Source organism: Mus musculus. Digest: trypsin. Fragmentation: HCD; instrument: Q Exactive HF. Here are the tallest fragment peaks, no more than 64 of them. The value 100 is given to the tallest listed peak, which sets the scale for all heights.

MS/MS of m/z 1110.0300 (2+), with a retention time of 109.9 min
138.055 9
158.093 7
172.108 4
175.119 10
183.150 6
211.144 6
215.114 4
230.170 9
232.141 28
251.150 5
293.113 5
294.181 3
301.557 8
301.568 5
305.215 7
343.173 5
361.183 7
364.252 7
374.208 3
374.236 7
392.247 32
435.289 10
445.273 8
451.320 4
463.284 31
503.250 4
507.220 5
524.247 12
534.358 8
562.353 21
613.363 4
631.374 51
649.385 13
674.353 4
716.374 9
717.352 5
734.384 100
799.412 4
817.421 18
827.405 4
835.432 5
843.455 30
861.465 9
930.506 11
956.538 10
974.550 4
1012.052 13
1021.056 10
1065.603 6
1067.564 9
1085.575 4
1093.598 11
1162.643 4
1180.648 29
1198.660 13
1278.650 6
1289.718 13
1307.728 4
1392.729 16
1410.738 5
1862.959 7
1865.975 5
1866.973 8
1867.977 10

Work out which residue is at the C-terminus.
Residue: arginine (R).

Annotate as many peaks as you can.
175.12 y1, 232.14 y2, 361.18 y3, 524.25 y4, 734.38 y6, 392.25 b1, 463.28 b2, 562.35 b3, 158.09 y1-NH3, 215.11 y2-NH3, 343.17 y3-H2O, 507.22 y4-NH3, 716.37 y6-H2O, 717.35 y6-NH3, 817.42 y7-H3PO4, 930.51 y8-H3PO4, 1067.56 y9-H3PO4, 1180.65 y10-H3PO4, 1392.73 y12-H3PO4, 445.27 b2-H2O, 631.37 b4-H3PO4, 843.46 b6-H3PO4, 956.54 b7-H3PO4, 1093.60 b8-H3PO4, 364.25 a1, 435.29 a2, 534.36 a3, 183.15 internal PI-CO, 211.14 internal PI, 251.15 internal LH, 293.11 internal YE, 374.21 internal PIY, 503.25 internal PIYE, 305.22 whole tag

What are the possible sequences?
(tmtpro)-SAVS(ph)PDLHIT(ph)PIYEGR (99%)

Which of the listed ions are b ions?
b1, b2 and b3.

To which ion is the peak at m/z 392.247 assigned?
For m/z 392.247, the assignment is b1: the first residue (S), charge 1+.

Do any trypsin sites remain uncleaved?
No missed sites.

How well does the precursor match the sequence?
The expected m/z is 1110.0271, making the error +2.6 ppm.